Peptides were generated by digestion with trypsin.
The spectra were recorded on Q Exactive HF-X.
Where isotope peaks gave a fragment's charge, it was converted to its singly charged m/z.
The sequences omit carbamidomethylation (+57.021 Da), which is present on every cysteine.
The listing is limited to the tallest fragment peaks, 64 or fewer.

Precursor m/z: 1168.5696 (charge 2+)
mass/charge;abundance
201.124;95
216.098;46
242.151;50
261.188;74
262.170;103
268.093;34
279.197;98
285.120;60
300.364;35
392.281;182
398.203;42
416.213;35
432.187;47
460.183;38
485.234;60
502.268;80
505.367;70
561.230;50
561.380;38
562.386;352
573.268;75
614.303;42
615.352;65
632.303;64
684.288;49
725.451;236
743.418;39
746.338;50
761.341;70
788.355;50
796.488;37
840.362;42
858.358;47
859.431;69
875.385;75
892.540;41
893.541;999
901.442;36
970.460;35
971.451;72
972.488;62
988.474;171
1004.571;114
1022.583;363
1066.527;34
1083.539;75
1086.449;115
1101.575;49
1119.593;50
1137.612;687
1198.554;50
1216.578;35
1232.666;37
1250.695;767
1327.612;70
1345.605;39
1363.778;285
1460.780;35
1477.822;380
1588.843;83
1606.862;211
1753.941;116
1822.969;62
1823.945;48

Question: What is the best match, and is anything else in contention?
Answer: {"SLSQS[+79.9663]FENLLDEPAYGLIQK[+4.0251]": 0.95}

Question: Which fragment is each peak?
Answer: 201.124 = b2, 216.098 = SQ internal, 242.151 = IQ internal, 261.188 = y2-H2O, 262.170 = y2-NH3, 279.197 = y2, 392.281 = y3, 398.203 = b4-H2O, 416.213 = b4, 485.234 = b5-H3PO4, 502.268 = PAYGL internal, 505.367 = y4, 562.386 = y5, 615.352 = PAYGLI internal, 632.303 = b6-H3PO4, 725.451 = y6, 761.341 = b7-H3PO4, 796.488 = y7, 875.385 = b8-H3PO4, 893.541 = y8, 988.474 = b9-H3PO4, 1004.571 = y9-H2O, 1022.583 = y9, 1086.449 = b9, 1119.593 = prec-H3PO4^2, 1137.612 = y10, 1216.578 = b11-H3PO4, 1250.695 = y11, 1363.778 = y12, 1477.822 = y13, 1588.843 = y14-H2O, 1606.862 = y14, 1753.941 = y15, 1822.969 = y16-H3PO4

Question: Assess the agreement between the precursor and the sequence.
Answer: Calculated m/z 1168.5716 implies an error of -1.7 ppm.